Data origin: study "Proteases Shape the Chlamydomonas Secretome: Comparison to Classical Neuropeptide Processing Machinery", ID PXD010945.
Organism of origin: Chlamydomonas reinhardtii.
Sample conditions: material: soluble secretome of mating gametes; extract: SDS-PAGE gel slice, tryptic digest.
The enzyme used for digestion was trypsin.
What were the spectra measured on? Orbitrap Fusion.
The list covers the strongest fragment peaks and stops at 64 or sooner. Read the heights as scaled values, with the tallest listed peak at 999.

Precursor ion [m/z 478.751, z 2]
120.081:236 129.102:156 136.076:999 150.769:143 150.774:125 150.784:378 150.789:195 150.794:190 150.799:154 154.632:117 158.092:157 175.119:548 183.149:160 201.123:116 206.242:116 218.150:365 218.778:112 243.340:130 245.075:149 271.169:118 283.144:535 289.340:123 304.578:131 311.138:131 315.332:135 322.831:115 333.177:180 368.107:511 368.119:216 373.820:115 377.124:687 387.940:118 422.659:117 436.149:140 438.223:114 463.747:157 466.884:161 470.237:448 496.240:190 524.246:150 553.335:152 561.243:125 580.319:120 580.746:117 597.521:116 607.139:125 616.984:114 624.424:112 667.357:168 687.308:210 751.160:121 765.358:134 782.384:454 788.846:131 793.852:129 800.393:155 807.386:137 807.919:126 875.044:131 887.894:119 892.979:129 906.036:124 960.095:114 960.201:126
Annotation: 136.076 Y immonium, 175.119 y1, 782.384 b6, 470.237 parent-NH3 2+, 120.081 F immonium, 687.308 y5, 667.357 b5, 158.092 y1-NH3, 800.393 y6, 524.246 y4, 765.358 b6-NH3, 580.319 b4
Top hit: RIYFSDR 99%
Modifications: none; Formula: C43H65N13O12; Bonds covered: 6 of 6; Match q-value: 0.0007; Taxon: Chlamydomonas reinhardtii; Order taken from the database: none